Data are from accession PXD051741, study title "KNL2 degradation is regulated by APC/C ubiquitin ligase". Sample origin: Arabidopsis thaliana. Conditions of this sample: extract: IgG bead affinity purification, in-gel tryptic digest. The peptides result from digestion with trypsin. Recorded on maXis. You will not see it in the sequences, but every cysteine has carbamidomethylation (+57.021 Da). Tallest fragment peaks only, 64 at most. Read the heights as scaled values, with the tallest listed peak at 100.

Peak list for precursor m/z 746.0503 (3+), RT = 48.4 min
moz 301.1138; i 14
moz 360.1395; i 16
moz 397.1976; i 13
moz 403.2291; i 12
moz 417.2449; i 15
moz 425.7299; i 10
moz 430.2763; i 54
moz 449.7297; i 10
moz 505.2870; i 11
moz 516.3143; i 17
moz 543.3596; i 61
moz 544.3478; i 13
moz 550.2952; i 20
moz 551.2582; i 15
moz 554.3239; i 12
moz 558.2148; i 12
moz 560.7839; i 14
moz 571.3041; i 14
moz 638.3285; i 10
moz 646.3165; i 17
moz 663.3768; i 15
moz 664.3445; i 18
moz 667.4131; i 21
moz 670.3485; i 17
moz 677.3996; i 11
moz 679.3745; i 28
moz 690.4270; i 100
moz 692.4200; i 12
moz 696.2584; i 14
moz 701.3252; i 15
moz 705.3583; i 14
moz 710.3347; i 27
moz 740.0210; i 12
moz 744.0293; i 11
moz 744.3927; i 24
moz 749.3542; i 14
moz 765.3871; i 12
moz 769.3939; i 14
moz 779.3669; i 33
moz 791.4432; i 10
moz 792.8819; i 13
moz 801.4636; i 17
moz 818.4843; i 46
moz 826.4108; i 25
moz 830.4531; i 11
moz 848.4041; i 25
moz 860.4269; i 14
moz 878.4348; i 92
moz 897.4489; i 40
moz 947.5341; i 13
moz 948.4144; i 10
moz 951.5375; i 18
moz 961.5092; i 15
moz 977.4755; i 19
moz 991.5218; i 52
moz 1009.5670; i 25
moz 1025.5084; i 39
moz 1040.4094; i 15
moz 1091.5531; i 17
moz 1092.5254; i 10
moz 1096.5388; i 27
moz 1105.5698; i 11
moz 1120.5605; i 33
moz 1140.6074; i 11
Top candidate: KVSGPVVVADGMAGAAM(ox)YELVR, probability 90%
Modified residues: oxidation on M17 | Formula: C97H162N26O30S2 | Monoisotopic mass: 2235.1392 Da | Precursor error: -4.5 ppm | Explained intensity: 20% | Precursor neutral mass: 2235.129 Da | Order taken from the database: K1-V7, V8-G11, G14-A15, E19-R22
Assigned peaks:
moz 301.1138; i 14; label none
moz 360.1395; i 16; label none
moz 397.1976; i 13; label none
moz 403.2291; i 12; label none
moz 417.2449; i 15; label none
moz 425.7299; i 10; label none
moz 430.2763; i 54; label none
moz 449.7297; i 10; label none
moz 505.2870; i 11; label b11²⁺
moz 516.3143; i 17; label y4
moz 543.3596; i 61; label none
moz 544.3478; i 13; label none
moz 550.2952; i 20; label none
moz 551.2582; i 15; label none
moz 554.3239; i 12; label none
moz 558.2148; i 12; label none
moz 560.7839; i 14; label none
moz 571.3041; i 14; label none
moz 638.3285; i 10; label none
moz 646.3165; i 17; label none
moz 663.3768; i 15; label none
moz 664.3445; i 18; label none
moz 667.4131; i 21; label b7
moz 670.3485; i 17; label b15²⁺
moz 677.3996; i 11; label none
moz 679.3745; i 28; label y5
moz 690.4270; i 100; label none
moz 692.4200; i 12; label none
moz 696.2584; i 14; label none
moz 701.3252; i 15; label none
moz 705.3583; i 14; label none
moz 710.3347; i 27; label none
moz 740.0210; i 12; label none
moz 744.0293; i 11; label none
moz 744.3927; i 24; label none
moz 749.3542; i 14; label none
moz 765.3871; i 12; label none
moz 769.3939; i 14; label none
moz 779.3669; i 33; label none
moz 791.4432; i 10; label none
moz 792.8819; i 13; label none
moz 801.4636; i 17; label none
moz 818.4843; i 46; label none
moz 826.4108; i 25; label y6
moz 830.4531; i 11; label none
moz 848.4041; i 25; label none
moz 860.4269; i 14; label none
moz 878.4348; i 92; label none
moz 897.4489; i 40; label y7
moz 947.5341; i 13; label none
moz 948.4144; i 10; label none
moz 951.5375; i 18; label none
moz 961.5092; i 15; label y9-CH4SO
moz 977.4755; i 19; label none
moz 991.5218; i 52; label none
moz 1009.5670; i 25; label b11
moz 1025.5084; i 39; label y9
moz 1040.4094; i 15; label none
moz 1091.5531; i 17; label none
moz 1092.5254; i 10; label none
moz 1096.5388; i 27; label y10
moz 1105.5698; i 11; label none
moz 1120.5605; i 33; label none
moz 1140.6074; i 11; label b12